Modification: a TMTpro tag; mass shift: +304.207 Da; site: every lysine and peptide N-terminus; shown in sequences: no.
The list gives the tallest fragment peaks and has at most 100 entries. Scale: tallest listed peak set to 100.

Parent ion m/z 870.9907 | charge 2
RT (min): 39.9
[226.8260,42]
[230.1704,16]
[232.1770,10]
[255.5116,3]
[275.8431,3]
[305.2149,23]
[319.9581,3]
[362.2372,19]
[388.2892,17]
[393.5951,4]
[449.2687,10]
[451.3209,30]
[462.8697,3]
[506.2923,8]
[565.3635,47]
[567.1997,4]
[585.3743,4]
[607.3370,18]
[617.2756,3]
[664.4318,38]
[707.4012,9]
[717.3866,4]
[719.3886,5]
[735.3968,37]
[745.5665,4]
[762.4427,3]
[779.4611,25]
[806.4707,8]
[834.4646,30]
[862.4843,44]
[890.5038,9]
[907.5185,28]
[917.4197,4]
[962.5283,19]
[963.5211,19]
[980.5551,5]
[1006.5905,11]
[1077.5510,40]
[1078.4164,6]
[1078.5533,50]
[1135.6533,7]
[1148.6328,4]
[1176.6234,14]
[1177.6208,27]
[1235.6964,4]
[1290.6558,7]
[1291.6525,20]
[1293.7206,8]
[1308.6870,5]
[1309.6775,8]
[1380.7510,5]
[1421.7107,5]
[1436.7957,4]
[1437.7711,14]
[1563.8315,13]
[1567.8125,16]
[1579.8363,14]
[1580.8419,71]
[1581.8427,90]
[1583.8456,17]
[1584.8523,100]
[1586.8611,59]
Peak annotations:
| m/z | ion |
|---|---|
| 451.3209 | y1 |
| 565.3635 | y2 |
| 664.4318 | y3 |
| 779.4611 | y4 |
| 907.5185 | y5 |
| 1006.5905 | y6 |
| 1235.6964 | y8 |
| 362.2372 | b1 |
| 449.2687 | b2 |
| 506.2923 | b3 |
| 607.3370 | b4 |
| 735.3968 | b5 |
| 834.4646 | b6 |
| 962.5283 | b7 |
| 1077.5510 | b8 |
| 1176.6234 | b9 |
| 1290.6558 | b10 |
| 717.3866 | b5-H2O |
| 707.4012 | a5 |
| 806.4707 | a6 |
| 1148.6328 | a9 |
| 862.4843 | prec-NH3^2 |
| 305.2149 | intact tag |
| 1078.5533 | b8 M+1 |
Match: GSGTQVQDVNK - confident
Formula: C61[13C]14H127N17[15N]4O25
Monoisotopic mass: 1739.9663 Da
Error: +0.3 ppm
Matched intensity: 45%
Bonds covered: 10 of 10
Organism: Bdellovibrio bacteriovorus

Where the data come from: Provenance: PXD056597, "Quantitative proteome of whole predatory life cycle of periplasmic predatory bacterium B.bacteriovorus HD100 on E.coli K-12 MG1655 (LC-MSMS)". The sample was obtained from Bdellovibrio bacteriovorus HD100. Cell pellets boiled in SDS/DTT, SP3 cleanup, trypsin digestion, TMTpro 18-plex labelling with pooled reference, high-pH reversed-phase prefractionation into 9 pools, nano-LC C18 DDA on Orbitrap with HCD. Experimental condition: strain: HD100 and K-12 MG1655; material: cell pellet; genotype: wild type; medium: Ca/HEPES buffer. Peptides were produced with trypsin as the protease. Recorded on Orbitrap Fusion Lumos.